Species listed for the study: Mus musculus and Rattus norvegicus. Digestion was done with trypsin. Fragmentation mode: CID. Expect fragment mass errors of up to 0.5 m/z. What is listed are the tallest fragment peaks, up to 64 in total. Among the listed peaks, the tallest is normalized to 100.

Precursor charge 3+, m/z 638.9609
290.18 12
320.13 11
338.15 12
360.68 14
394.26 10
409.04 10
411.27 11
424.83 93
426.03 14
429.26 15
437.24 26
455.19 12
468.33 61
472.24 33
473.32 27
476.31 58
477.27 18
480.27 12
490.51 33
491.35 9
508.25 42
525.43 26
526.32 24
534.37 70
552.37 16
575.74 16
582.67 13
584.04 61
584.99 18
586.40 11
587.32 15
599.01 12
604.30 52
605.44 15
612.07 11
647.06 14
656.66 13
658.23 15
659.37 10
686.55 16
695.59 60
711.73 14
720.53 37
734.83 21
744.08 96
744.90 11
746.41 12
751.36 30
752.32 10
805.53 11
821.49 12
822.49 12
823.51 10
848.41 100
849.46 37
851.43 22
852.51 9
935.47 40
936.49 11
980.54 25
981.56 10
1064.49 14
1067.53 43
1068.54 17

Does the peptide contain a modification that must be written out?
No, nothing to report.

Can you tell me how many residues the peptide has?
17 residues long.

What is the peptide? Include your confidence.
GKNEPPPMESPFQGEDR
Est. probability: 0.99

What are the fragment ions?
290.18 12 y2
320.13 11 ?
338.15 12 ?
360.68 14 b7++
394.26 10 ?
409.04 10 ?
411.27 11 b4-H2O
424.83 93 y7++
426.03 14 ?
429.26 15 b4
437.24 26 ?
455.19 12 ?
468.33 61 y8++
472.24 33 ?
473.32 27 ?
476.31 58 y4
477.27 18 y4 13C
480.27 12 ?
490.51 33 ?
491.35 9 ?
508.25 42 b5-H2O
525.43 26 b10-H2O++
526.32 24 ?
534.37 70 b10++
552.37 16 ?
575.74 16 ?
582.67 13 ?
584.04 61 ?
584.99 18 ?
586.40 11 ?
587.32 15 y5-NH3
599.01 12 ?
604.30 52 y5
605.44 15 y5 13C
612.07 11 ?
647.06 14 y11++
656.66 13 b12++
658.23 15 ?
659.37 10 ?
686.55 16 ?
695.59 60 y12++
711.73 14 ?
720.53 37 b13++
734.83 21 ?
744.08 96 y13++
744.90 11 ?
746.41 12 ?
751.36 30 y6
752.32 10 y6 13C
805.53 11 ?
821.49 12 ?
822.49 12 ?
823.51 10 ?
848.41 100 y7
849.46 37 y7 13C
851.43 22 b8
852.51 9 b8 13C
935.47 40 y8
936.49 11 y8 13C
980.54 25 b9
981.56 10 b9 13C
1064.49 14 y9
1067.53 43 b10
1068.54 17 b10 13C

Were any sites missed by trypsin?
1 missed: after K2.

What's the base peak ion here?
m/z 848.41: y7, the last 7 residues (PFQGEDR), charge 1+.